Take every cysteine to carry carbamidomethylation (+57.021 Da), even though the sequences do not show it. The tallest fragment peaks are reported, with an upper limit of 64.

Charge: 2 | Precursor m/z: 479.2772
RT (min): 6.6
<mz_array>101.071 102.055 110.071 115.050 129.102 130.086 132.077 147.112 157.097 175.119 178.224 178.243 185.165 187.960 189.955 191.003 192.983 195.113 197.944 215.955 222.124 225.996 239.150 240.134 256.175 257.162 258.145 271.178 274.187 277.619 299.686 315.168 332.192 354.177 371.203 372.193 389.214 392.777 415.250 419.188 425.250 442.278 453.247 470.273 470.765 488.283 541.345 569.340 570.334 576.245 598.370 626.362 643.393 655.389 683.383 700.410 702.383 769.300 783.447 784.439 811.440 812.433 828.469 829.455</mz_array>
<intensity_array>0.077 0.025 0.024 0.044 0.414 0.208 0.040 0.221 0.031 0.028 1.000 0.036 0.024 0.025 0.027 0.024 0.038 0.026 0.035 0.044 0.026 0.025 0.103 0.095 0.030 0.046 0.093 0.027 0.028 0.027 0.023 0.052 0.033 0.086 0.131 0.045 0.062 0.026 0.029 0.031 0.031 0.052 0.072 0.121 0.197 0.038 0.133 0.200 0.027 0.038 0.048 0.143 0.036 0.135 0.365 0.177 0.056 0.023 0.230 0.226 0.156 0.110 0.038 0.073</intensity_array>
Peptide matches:
1) VRDVVGGQK [99%]
Modifications: none
Formula: C40H72N14O13
Calculated mass: 956.5403 Da
Share of listed intensity explained: 59%
Cleavages seen: 7 of 8
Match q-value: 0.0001
Residues whose order the peaks leave open: V1-R2
Assignments: 147.112 = y1, 332.192 = y3, 389.214 = y4, 195.113 = y4++, 488.283 = y5, 702.383 = y7, 256.175 = b2, 371.203 = b3, 470.273 = b4, 569.340 = b5, 626.362 = b6, 683.383 = b7, 811.440 = b8, 129.102 = y1-H2O, 130.086 = y1-NH3, 257.162 = y2-H2O, 258.145 = y2-NH3, 315.168 = y3-NH3, 372.193 = y4-NH3, 239.150 = b2-NH3, 354.177 = b3-NH3, 453.247 = b4-NH3, 442.278 = a4, 541.345 = a5, 598.370 = a6, 655.389 = a7, 783.447 = a8, 470.765 = p-NH3++, 115.050 = internal GG, 157.097 = internal VG, 101.071 = imm. Q

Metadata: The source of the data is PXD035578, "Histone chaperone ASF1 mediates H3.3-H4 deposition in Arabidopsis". Derived from Arabidopsis thaliana. Recorded for this sample: strain: Col-0; method: IP-MS, 140 min gradient, Orbitrap. Protease for the digest: trypsin. Peptide fragmentation: HCD.